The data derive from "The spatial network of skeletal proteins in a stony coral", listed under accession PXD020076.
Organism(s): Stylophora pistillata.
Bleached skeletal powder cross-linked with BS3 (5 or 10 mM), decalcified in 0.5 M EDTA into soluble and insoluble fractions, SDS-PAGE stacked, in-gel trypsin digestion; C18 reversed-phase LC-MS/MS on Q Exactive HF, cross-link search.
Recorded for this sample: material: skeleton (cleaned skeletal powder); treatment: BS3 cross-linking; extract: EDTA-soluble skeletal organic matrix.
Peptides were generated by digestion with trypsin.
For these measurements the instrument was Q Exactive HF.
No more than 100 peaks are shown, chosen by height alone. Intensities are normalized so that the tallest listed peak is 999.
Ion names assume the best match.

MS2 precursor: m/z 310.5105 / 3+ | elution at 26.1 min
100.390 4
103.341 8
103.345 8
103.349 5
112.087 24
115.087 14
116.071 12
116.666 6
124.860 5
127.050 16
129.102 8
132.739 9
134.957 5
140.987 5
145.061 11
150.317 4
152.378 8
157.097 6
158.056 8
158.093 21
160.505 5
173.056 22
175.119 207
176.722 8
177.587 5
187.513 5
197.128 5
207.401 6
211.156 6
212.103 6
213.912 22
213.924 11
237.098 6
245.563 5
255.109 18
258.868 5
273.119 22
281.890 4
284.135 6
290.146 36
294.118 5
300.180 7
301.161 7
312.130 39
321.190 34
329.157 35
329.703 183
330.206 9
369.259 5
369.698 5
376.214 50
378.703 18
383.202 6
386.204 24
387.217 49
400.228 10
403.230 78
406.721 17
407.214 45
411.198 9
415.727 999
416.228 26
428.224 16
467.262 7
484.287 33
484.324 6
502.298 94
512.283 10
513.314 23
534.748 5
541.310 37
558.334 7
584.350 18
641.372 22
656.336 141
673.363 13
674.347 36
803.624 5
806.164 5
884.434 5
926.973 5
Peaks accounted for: y(1) (175.119); y(2) (290.146); y(3) (403.230); y(4) (502.298); y(5)++ (329.703); y(6)++ (387.217); y(7)++ (415.727); b(2) (157.097); b(4) (428.224); y(1)-NH3 (158.093); y(2)-NH3 (273.119); y(3)-NH3 (386.204); y(4)-H2O (484.287); y(5)-NH3 (641.372); y(5)-NH3++ (321.190); y(6)-NH3++ (378.703); y(7)-H2O++ (406.721); y(7)-NH3++ (407.214); b(4)-NH3 (411.198); a(2) (129.102); a(4) (400.228); internal GD-CO (145.061); internal GD (173.056); internal GDR (329.157); internal RVI (369.259); immonium R-NH3 (112.087); y(5)++ M+1 (330.206); y(7)++ M+1 (416.228)
Candidates: {"VGDRVIDR": "high"}
Modifications: none
Chemical formula: C38H68N14O13
Monoisotopic mass: 928.5090 Da
Share of listed intensity explained: 75%
Bond coverage: 7 of 7
Protein: Hemicentin-1 (HMCN1, A0A2B4SKM3)
Position in protein: 627-634
Neutral mass: 928.510 Da
Order not fixed by the main ion series: none